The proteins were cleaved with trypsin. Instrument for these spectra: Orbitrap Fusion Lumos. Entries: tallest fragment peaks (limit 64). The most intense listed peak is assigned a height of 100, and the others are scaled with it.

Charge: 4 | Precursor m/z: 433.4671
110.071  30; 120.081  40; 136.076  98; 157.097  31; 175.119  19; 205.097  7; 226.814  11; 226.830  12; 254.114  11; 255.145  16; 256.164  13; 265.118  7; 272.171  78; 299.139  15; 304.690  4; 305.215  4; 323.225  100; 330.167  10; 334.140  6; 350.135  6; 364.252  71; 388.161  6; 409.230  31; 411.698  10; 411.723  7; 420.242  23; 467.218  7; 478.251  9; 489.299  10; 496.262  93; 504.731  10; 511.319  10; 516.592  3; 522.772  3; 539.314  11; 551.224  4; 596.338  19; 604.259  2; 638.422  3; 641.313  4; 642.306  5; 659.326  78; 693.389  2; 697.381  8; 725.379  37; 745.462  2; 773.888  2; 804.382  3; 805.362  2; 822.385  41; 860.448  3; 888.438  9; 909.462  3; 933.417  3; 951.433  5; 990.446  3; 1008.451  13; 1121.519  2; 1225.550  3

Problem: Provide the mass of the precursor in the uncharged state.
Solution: Subtract 1.00728 from the m/z and multiply the result by 4: 1729.839 Da.

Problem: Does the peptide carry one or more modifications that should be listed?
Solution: Yes, this peptide carries a TMTpro tag on the N-terminus.

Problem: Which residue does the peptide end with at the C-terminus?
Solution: Arginine, i.e. R.

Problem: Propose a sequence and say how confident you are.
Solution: (+304.21)-SPSFGEYYSHPR (confident, 99%)

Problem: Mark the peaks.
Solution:
* 110.071 = imm. H
* 120.081 = imm. F
* 136.076 = imm. Y
* 175.119 = y1
* 205.097 = FG internal
* 255.145 = y2-NH3
* 272.171 = y2
* 305.215 = whole tag
* 330.167 = y5++
* 334.140 = FGE internal
* 350.135 = GEY internal
* 364.252 = a1
* 388.161 = YSH internal
* 409.230 = y3
* 411.698 = y6++
* 467.218 = y7-H2O++
* 478.251 = y4-H2O
* 489.299 = b2
* 496.262 = y4
* 504.731 = y8++
* 551.224 = YYSH internal
* 641.313 = y5-H2O
* 659.326 = y5
* 804.382 = y6-H2O
* 805.362 = y6-NH3
* 822.385 = y6
* 909.462 = b6
* 933.417 = y7-H2O
* 951.433 = y7
* 990.446 = y8-H2O
* 1008.451 = y8

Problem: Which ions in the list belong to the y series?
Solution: y1, y2, y3, y4, y5, y6, y7 and y8.

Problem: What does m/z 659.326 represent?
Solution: For m/z 659.326, the assignment is y5: the last 5 residues (YSHPR), charge 1+.

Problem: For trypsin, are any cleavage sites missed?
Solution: None were missed.

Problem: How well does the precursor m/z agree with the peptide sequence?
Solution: Error in ppm: +0.5 (calculated m/z 433.4669).